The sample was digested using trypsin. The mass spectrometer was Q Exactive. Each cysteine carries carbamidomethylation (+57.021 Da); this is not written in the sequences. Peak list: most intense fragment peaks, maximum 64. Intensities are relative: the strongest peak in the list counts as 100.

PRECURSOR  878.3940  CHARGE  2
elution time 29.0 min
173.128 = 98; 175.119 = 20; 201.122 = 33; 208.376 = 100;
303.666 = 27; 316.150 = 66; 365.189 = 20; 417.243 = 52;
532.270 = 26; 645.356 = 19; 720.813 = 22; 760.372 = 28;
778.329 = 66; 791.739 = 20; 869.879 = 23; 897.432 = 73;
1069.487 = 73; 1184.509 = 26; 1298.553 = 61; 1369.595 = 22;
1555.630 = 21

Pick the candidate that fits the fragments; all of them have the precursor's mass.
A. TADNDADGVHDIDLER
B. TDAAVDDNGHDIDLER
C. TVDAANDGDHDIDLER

Answer: C
Matches (b and y ions) = 6 for A, 7 for B and 14 for C.

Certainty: confident
Matched peaks: y1 = 175.119; y3 = 417.243; y4 = 532.270; y5 = 645.356; y6 = 760.372; y7 = 897.432; y9 = 1069.487; y10 = 1184.509; y11 = 1298.553; y12 = 1369.595; y13^2+ = 720.813; y14 = 1555.630; y14^2+ = 778.329; b2 = 201.122; b3 = 316.150; a2 = 173.128; p-NH3^2+ = 869.879